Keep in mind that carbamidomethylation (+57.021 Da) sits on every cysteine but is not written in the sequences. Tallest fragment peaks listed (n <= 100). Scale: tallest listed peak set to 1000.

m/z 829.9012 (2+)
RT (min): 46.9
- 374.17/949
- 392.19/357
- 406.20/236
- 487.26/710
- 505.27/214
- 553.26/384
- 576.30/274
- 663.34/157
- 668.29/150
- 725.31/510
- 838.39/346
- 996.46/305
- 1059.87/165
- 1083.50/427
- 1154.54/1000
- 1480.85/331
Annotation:
1154.54 → y12
374.17 → b3-H2O
487.26 → b4-H2O
725.31 → y7
1083.50 → y11
553.26 → y5
392.19 → b3
838.39 → y8
996.46 → y10
576.30 → b5
406.20 → y4
505.27 → b4
663.34 → b6
668.29 → y6
Peptide matches: {"(fo)-LYSIASSAIGDFGDSK": 0.90}
PTMs: formylation on the N-terminus | Chemical formula: C73H111N17O27 | Calculated monoisotopic mass: 1657.7835 Da | Precursor error: +2.6 ppm | Matched intensity: 92% | Bond coverage: 9 of 15 | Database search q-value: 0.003 | Neutral mass: 1657.788 Da

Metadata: Sample species: Arabidopsis thaliana. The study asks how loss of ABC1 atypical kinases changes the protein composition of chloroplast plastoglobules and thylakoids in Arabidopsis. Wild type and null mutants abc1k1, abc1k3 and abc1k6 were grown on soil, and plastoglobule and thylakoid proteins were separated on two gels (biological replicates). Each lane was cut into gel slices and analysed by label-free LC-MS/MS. Recorded for this sample: strain: Col-0; time: 2.5 weeks growth; medium: soil, 16 hour photoperiod. Digestion was done with trypsin. The instrument in this experiment was Q Exactive.